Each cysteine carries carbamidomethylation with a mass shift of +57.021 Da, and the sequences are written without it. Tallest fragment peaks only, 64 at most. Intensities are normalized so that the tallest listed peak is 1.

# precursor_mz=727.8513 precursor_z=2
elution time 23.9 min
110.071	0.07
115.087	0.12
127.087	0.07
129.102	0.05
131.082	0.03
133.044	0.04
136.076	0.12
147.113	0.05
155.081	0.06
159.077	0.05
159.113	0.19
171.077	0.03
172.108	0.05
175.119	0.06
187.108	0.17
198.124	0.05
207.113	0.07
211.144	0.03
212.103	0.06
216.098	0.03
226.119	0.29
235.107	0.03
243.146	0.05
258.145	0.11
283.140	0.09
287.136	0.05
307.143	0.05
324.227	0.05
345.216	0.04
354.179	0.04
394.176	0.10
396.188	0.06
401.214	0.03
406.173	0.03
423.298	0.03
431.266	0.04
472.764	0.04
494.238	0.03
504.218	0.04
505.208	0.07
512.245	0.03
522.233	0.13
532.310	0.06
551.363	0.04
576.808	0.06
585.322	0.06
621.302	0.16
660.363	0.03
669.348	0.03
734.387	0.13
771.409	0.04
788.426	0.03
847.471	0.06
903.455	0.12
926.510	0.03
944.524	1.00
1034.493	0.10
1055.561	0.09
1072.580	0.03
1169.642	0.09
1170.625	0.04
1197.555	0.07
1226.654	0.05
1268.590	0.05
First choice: SVAYMDQQTGNLK
Confidence in the match: 99%
Calculated mass: 1453.6871 Da
Precursor mass error: +0.6 ppm
Explained intensity: 24%
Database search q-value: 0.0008
Protein match: Collagen alpha-1(I) chain (COL1A1, P02452)
Protein positions: 1373-1385
Precursor neutral mass: 1453.688 Da
Order not fixed by the main ion series: S1-V2, G10-L12
Ions assigned:
* 147.113 = y1
* 431.266 = y4
* 532.310 = y5
* 660.363 = y6
* 788.426 = y7
* 903.455 = y8
* 1034.493 = y9
* 1197.555 = y10
* 1268.590 = y11
* 187.108 = b2
* 258.145 = b3
* 129.102 = y1-H2O
* 159.113 = a2
* 287.136 = internal QTG
* 136.076 = immonium Y

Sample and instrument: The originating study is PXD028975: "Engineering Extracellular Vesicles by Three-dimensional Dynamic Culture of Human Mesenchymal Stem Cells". Biological source: Homo sapiens. Conditions of this sample: strain: primary bone marrow mesenchymal stem cells; material: extracellular vesicles from conditioned medium; treatment: 3D dynamic aggregate culture; medium: alpha-MEM with 10% EV-depleted fetal bovine serum; extract: PEG precipitation, S-trap digest, high pH reversed-phase fractionation. Proteins were subjected to digestion with trypsin. The spectra were recorded on Q Exactive HF.